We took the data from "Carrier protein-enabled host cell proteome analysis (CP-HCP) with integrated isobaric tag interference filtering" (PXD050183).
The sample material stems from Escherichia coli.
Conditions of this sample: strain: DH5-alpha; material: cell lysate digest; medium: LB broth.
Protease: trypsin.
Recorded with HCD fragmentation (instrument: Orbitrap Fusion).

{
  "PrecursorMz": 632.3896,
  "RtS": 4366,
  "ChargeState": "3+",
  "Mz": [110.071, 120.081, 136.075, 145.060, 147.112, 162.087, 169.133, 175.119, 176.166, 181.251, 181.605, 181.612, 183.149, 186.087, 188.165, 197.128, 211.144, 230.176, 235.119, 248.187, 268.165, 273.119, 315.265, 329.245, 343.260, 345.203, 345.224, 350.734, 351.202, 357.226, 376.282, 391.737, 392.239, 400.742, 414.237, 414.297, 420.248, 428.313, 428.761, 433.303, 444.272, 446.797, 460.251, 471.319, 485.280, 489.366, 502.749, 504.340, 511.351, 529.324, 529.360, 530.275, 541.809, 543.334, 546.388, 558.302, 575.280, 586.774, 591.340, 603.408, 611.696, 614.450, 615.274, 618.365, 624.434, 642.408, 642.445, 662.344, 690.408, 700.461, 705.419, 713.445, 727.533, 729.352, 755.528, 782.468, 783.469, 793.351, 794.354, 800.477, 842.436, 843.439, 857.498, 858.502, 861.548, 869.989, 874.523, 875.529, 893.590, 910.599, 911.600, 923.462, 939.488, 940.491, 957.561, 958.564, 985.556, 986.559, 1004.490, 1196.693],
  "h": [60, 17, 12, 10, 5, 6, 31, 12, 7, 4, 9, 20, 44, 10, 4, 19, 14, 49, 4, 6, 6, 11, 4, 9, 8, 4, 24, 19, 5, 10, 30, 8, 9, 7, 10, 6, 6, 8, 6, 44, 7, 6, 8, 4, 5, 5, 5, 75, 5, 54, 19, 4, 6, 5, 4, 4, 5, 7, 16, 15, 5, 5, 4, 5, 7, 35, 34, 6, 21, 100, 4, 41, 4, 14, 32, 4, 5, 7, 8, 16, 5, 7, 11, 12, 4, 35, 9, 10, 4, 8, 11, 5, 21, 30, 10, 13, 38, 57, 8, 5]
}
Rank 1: [TMT6plex]-LADIASGQPLPVAGK[TMT6plex]
Est. probability: 0.99
Alternatives: -
Modifications: a TMT 6/10/11-plex tag on the N-terminus and a TMT 6/10/11-plex tag on K15
Chemical formula: C80[13C]8H149N19[15N]2O24
Monoisotopic mass: 1894.1293 Da
Error: +9.3 ppm
Matched intensity: 36%
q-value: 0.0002
Peak labels: {"268.165": "internal-PVA", "315.265": "a1", "343.260": "b1", "350.734": "y5^2", "376.282": "y1", "414.297": "b2", "433.303": "y2", "504.340": "y3", "529.324": "b3", "603.408": "y4", "618.365": "y11-H2O^2", "642.408": "b4", "700.461": "y5", "713.445": "b5", "782.468": "b6-H2O", "800.477": "b6", "857.498": "b7", "858.502": "b7 isotope", "910.599": "y7", "957.561": "a8", "985.556": "b8"}